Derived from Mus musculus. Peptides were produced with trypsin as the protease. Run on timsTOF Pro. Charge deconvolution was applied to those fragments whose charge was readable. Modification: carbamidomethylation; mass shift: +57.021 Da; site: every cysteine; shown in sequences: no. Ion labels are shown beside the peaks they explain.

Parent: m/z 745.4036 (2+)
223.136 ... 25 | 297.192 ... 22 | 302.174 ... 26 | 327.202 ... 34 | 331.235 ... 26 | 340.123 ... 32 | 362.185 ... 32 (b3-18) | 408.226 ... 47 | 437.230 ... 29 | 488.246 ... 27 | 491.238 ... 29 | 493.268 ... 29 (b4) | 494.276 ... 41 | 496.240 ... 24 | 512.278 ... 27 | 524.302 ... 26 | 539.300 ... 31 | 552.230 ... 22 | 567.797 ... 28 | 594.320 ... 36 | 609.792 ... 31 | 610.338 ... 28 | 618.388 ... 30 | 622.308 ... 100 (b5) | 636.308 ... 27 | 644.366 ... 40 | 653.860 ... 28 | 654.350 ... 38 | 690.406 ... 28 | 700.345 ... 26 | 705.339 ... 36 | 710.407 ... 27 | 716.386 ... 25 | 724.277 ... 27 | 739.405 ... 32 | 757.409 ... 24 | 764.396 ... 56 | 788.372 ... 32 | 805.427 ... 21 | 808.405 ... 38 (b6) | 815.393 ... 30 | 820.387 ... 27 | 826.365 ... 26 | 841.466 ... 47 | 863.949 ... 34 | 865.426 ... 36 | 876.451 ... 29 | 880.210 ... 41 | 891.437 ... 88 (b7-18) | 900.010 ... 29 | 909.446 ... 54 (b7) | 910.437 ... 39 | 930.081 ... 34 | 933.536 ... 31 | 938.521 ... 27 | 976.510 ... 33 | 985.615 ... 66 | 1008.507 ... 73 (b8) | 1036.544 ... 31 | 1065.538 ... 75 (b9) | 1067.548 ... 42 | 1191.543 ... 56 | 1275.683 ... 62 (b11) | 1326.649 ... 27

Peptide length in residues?
Residue count: 13.

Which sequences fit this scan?
HLELEWTVGPIPV
Match confidence: high, 99%